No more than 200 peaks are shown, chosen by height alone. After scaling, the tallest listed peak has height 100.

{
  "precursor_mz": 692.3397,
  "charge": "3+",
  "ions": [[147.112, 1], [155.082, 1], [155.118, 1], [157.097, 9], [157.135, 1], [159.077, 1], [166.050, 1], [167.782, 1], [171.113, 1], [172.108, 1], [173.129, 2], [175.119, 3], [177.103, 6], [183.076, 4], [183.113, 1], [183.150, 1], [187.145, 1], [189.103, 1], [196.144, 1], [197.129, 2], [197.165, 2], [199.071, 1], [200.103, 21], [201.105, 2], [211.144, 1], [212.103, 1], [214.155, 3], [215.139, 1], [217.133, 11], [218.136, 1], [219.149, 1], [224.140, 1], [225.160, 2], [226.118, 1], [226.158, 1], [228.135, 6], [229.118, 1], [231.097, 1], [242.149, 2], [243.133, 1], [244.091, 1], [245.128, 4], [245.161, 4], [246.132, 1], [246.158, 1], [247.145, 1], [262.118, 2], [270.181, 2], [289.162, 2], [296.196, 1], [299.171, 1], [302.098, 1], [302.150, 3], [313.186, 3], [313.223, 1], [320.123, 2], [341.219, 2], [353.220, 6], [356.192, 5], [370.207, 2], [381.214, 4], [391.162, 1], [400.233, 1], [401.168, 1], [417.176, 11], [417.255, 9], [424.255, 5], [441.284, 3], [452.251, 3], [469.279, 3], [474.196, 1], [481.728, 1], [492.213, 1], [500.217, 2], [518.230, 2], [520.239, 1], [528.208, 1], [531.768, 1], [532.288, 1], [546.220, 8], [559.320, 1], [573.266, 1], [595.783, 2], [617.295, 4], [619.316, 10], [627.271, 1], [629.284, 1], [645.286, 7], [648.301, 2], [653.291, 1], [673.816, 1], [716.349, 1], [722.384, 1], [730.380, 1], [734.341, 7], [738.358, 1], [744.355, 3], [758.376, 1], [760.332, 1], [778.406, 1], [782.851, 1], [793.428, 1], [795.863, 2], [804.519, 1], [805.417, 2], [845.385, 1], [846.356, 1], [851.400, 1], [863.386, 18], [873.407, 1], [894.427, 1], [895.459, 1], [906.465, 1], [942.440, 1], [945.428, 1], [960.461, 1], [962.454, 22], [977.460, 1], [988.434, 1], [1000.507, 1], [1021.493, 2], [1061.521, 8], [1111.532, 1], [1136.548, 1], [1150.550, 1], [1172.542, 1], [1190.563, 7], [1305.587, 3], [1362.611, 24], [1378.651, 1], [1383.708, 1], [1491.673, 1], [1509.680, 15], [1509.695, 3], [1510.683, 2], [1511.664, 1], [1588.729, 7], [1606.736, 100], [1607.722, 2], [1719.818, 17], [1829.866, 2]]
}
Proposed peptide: GVAQLPFGDEVVEDSDKNR
P(correct): 99%
Molecular formula: C88H139N25O33; Calculated monoisotopic mass: 2073.9967 Da; Intensity explained: 78%; Bond coverage: 17 of 18; Measured neutral mass: 2073.997 Da; Residues whose order the peaks leave open: G1-V2
Explained peaks: 157.097 (b(2)); 171.113 (VA internal); 172.108 (AQ-CO internal); 175.119 (y(1)); 183.150 (LP-CO internal); 200.103 (AQ internal); 201.105 (AQ internal 13C); 211.144 (LP internal); 214.155 (QL-CO internal); 217.133 (PF-CO internal); 218.136 (PF-CO internal 13C); 228.135 (b(3)); 229.118 (EV internal); 242.149 (QL internal); 245.128 (PF internal); 246.132 (PF internal 13C); 289.162 (y(2)); 299.171 (VAQ internal); 302.098 (GDE internal); 302.150 (PFG internal); 313.186 (AQL internal); 320.123 (FGD internal); 356.192 (b(4)); 400.233 (y(3)-NH3); 401.168 (GDEV internal); 417.176 (PFGD internal); 417.255 (y(3)); 441.284 (a(5)); 452.251 (b(5)-NH3); 469.279 (b(5)); 481.728 (y(8)++); 532.288 (y(4)); 546.220 (PFGDE internal); 595.783 (y(10)++); 619.316 (y(5)); 645.286 (PFGDEV internal); 734.341 (y(6)); 846.356 (y(7)-NH3); 851.400 (y(15)-H2O++); 863.386 (y(7)); 942.440 (b(18)-NH3++); 945.428 (y(8)-NH3); 962.454 (y(8)); 1061.521 (y(9)); 1190.563 (y(10)); 1305.587 (y(11)); 1362.611 (y(12)); 1491.673 (y(13)-H2O); 1509.680 (y(13)); 1510.683 (y(13) 13C); 1588.729 (y(14)-H2O); 1606.736 (y(14)); 1719.818 (y(15)); 1829.866 (y(16)-H2O)

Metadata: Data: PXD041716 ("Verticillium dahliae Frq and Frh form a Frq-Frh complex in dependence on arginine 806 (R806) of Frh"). Sampled organism(s): Verticillium dahliae JR2. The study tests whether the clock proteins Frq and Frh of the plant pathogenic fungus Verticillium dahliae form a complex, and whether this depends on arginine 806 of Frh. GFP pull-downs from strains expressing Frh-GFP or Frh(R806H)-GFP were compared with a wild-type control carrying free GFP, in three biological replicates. Experimental condition: strain: JR2; material: mycelium; medium: simulated xylem medium; time: 2 days; extract: GFP pull-down eluate. Peptides were generated by digestion with trypsin. The instrument was Q Exactive HF. Multiply charged fragments may be listed at their singly charged m/z, since the data were charge-deconvoluted.